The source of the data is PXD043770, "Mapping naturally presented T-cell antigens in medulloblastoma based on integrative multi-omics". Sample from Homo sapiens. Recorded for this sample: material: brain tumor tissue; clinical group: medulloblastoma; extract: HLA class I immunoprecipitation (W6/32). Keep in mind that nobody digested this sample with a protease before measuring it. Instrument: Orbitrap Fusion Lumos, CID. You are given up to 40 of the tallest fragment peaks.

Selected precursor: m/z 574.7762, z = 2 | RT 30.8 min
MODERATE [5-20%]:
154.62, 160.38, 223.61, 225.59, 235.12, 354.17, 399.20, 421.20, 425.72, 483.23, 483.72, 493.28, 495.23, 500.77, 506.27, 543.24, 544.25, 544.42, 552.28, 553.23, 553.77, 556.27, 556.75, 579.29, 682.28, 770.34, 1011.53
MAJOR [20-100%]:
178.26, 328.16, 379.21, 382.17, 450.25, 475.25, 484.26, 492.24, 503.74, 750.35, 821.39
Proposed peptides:
- AAGQAGNEAGRF 0.99
Molecular formula: C47H73N17O17
Monoisotopic mass: 1147.5370 Da
Precursor mass error: +0.7 ppm
Intensity explained: 65%
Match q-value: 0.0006
Precursor neutral mass: 1147.538 Da
Annotation: {"379.21": "y3", "450.25": "y4", "579.29": "y5", "750.35": "y7", "821.39": "y8", "503.74": "y10^2", "328.16": "b4", "399.20": "b5", "770.34": "b9", "492.24": "b11^2", "495.23": "y10-NH3^2", "382.17": "b5-NH3", "553.23": "b7-NH3", "682.28": "b8-NH3", "483.23": "b11-H2O^2", "483.72": "b11-NH3^2"}